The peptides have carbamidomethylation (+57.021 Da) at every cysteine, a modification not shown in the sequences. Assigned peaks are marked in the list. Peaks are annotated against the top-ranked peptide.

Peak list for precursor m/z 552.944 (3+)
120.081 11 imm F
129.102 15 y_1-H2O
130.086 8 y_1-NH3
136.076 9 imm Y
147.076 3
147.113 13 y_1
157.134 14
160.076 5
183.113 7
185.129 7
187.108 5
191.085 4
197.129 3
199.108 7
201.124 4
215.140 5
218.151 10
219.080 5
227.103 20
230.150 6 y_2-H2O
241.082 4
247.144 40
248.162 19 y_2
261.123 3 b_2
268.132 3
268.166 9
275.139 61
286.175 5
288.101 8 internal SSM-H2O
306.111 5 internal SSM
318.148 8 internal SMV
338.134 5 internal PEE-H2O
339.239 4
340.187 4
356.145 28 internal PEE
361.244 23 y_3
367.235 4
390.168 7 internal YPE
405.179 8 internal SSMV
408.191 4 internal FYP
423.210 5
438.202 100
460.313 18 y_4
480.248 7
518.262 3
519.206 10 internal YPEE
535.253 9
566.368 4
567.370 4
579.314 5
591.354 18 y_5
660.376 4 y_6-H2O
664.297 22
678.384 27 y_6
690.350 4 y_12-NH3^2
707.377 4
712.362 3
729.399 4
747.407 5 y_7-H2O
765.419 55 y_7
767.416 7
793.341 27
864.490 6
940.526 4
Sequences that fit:
1) (+42.01)-AFYPEEISSMVLTK | almost certain, 99%
Matched intensity: 42%; Order not shown by the fragments: A1-F2, Y3-I7

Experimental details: This one is from Homo sapiens. Enzyme: trypsin. Precursor fragmentation: HCD.